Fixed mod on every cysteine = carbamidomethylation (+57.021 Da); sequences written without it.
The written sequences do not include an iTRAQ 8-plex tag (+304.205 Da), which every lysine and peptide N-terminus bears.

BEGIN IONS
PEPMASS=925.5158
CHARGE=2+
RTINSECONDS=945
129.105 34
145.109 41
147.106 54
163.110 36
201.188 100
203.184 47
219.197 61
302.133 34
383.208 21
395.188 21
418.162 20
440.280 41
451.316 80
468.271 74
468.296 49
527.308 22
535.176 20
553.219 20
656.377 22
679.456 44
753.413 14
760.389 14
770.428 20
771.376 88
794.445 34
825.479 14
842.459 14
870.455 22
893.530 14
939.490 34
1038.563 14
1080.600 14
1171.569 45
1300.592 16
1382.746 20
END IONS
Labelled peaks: 451.316 -> y1 | 794.445 -> y4 | 893.530 -> y5 | 1382.746 -> y10 | 468.271 -> b1 | 771.376 -> b4 | 870.455 -> b5 | 1171.569 -> b8 | 1300.592 -> b9 | 939.490 -> b6-18 | 440.280 -> a1 | 527.308 -> a2 | 302.133 -> internal DVS
Proposed sequence: YSTDVSVDEVK
P(correct): 99%
Explained intensity: 43%
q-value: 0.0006
Protein match: Glutamate dehydrogenase 1, mitochondrial (Glud1, P10860)
Measured neutral mass: 1849.017 Da
Residues whose order the peaks leave open: S2-D4

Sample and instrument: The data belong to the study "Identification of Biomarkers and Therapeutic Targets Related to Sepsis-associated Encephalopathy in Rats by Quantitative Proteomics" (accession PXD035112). The specimen is from Rattus norvegicus. The proteins were cleaved with trypsin. MS/MS acquired on TripleTOF 5600.